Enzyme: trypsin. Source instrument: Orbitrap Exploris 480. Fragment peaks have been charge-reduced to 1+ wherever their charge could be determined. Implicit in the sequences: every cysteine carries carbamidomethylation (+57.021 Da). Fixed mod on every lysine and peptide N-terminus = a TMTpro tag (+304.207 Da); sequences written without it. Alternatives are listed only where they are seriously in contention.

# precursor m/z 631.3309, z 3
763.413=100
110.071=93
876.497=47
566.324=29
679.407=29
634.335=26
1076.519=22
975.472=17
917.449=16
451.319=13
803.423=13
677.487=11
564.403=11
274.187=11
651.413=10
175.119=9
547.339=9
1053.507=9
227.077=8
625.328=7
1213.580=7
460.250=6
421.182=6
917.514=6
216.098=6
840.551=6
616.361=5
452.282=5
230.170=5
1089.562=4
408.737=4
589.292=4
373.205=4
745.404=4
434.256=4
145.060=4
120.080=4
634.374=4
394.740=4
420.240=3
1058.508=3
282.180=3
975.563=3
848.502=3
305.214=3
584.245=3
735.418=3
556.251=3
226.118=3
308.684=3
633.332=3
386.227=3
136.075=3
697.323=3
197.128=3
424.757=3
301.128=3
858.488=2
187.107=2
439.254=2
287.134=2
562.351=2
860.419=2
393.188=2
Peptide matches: {"FNLHTGDTIEGEVR": "99%"}
Modifications: only the fixed ones | Matched intensity: 44% | Measured neutral mass: 1890.971 Da
Fragment ions:
175.119: y1
274.187: y2
460.250: y4
589.292: y5
803.423: y7
975.472: y9
1076.519: y10
1213.580: y11
452.282: b1
566.324: b2
679.407: b3
408.737: b4++
917.514: b5
1089.562: b7
1058.508: y10-H2O
651.413: a3
625.328: prec-H2O+++
110.071: imm(H)
120.080: imm(F)
305.214: whole tag